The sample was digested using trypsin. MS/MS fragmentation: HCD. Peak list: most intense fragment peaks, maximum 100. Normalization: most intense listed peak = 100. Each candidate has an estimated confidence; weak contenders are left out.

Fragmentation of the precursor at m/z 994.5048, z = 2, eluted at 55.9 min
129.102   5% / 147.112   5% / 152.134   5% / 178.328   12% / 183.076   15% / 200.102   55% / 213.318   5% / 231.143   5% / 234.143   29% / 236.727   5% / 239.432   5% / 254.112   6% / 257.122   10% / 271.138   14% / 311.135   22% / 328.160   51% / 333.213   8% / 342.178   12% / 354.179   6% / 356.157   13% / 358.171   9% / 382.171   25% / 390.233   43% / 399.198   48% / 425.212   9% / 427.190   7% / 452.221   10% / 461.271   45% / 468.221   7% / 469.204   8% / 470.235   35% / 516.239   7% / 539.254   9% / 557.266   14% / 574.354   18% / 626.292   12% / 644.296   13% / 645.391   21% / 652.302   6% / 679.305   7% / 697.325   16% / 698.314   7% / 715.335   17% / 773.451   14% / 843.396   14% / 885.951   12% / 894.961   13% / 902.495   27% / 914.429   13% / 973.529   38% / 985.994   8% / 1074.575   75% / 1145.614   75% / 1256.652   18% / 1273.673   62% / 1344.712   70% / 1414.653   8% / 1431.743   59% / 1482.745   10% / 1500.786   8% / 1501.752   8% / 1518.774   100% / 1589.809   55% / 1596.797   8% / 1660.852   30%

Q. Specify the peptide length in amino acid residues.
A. Peptide length = 21 residues.

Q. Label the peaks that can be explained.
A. y1 +K 147.112; y2 +S 234.143; y3 +V 333.213; y4 +G 390.233; y5 +A 461.271; y6 +L 574.354; y7 +A 645.391; y8 +Q 773.451; y9 +Q[+0.9840] 902.495; y10 +A 973.529; y11 +T 1074.575; y12 +A 1145.614; y13 +Q 1273.673; y14 +A 1344.712; y15 +S 1431.743; y16 +S 1518.774; y17 +A 1589.809; y18 +A 1660.852; y19++ +Q 894.961; b2 +AQ 200.102; b3 +Q 328.160; b4 +A 399.198; b5 +A 470.235; b6 +S 557.266; b7 +S 644.296; b8 +A 715.335; b9 +Q 843.396; b10 +A 914.429; b15 1414.653; y1-H2O 129.102; y13-NH3 1256.652; y16-NH3 1501.752; y19-H2O++ 885.951; b2-NH3 183.076; b3-NH3 311.135; b4-NH3 382.171; b5-H2O 452.221; b6-H2O 539.254; b7-H2O 626.292; b8-H2O 697.325; b8-NH3 698.314; p-NH3++ 985.994; int QQ 257.122; int QAA 271.138; int QAAS 358.171

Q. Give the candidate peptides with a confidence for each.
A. AQQAASSAQATAQ[+0.9840]QALAGVSK (secure, 98%)

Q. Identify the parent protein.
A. F-type H+-transporting ATPase subunit g (FGENESH: predicted gene_1.635, A0A0K3C563, Rhodotorula toruloides), residues 30 to 50; number of other genes with the same peptide: 1.